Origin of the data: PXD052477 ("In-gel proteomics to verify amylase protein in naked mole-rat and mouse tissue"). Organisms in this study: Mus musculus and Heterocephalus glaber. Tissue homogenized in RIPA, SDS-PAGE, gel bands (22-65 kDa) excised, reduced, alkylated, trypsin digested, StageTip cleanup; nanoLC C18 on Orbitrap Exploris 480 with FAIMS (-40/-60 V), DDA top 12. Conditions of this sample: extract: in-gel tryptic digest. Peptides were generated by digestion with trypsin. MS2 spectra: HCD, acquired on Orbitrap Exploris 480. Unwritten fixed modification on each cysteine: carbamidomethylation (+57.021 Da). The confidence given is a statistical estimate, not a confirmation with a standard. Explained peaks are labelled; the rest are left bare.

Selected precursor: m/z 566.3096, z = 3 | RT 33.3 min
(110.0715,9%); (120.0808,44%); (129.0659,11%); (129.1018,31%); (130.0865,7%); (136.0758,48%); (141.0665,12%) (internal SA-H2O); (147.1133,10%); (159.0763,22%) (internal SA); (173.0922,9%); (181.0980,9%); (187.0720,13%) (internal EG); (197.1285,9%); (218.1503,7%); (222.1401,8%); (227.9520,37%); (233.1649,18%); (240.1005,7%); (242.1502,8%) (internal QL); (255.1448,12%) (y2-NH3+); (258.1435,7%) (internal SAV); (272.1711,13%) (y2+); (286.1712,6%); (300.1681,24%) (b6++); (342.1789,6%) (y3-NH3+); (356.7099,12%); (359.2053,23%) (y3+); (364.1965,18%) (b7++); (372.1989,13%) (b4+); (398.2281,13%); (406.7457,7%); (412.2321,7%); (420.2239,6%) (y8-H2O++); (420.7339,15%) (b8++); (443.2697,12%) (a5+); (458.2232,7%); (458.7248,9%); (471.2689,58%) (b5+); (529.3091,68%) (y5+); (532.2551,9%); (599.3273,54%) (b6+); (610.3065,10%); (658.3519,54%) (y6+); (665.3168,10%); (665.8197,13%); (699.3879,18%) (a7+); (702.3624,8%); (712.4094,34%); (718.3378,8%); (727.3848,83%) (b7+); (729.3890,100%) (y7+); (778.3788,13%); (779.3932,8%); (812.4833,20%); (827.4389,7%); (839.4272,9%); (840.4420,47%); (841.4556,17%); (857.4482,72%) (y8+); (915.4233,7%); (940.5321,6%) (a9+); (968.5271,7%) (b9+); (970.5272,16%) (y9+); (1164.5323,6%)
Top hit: GRSAVQQLQAEGLSPR (confident)
Precursor mass error: +3.1 ppm
Matched intensity: 57%
Residues whose order the peaks leave open: G1-A4, G12-L13, P15-R16